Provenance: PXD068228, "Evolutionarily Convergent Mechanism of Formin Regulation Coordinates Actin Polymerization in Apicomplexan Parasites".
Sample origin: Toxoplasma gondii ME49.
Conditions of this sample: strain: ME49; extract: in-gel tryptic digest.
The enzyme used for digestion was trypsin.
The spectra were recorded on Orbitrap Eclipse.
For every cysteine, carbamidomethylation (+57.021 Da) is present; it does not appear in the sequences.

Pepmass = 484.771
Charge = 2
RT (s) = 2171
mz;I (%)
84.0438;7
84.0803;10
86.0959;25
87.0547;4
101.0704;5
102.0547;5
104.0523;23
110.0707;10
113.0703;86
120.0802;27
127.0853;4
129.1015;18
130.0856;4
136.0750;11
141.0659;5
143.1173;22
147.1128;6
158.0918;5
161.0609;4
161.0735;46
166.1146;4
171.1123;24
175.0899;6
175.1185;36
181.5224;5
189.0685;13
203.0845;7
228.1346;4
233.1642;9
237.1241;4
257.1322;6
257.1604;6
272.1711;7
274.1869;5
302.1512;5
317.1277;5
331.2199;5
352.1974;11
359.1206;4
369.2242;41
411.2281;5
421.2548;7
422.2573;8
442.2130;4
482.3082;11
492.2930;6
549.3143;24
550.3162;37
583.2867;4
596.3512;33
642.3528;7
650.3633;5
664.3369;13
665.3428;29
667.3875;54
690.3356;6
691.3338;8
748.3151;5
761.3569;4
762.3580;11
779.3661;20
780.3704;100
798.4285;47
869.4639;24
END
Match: VAMANLPPR
Est. probability: 0.99
Mods: none | Intensity explained: 39% | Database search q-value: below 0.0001 | From protein: Inner membrane complex protein 18 (TGME49_295360, A0A125YNR8) | Species: Toxoplasma gondii | Residues whose order the peaks leave open: none
Peaks accounted for: L/I immonium 86.0959; N immonium 87.0547; M immonium 104.0523; a2 143.1173; y1-NH3 158.0918; b2 171.1123; y1 175.1185; y2 272.1711; b3 302.1512; internal MAN 317.1277; y3-NH3 352.1974; y3 369.2242; y4 482.3082; b6-NH3 583.2867; y5 596.3512; y6-NH3 650.3633; y6 667.3875; y7 798.4285; y8 869.4639
Further peaks fit a co-eluting peptide: GMDDGAFVR, charge 2, m/z 484.22; its peaks: b2 189.0685; y2 274.1869; y3 421.2548; y4 492.2930; y5 549.3143; y6 664.3369; y7 779.3661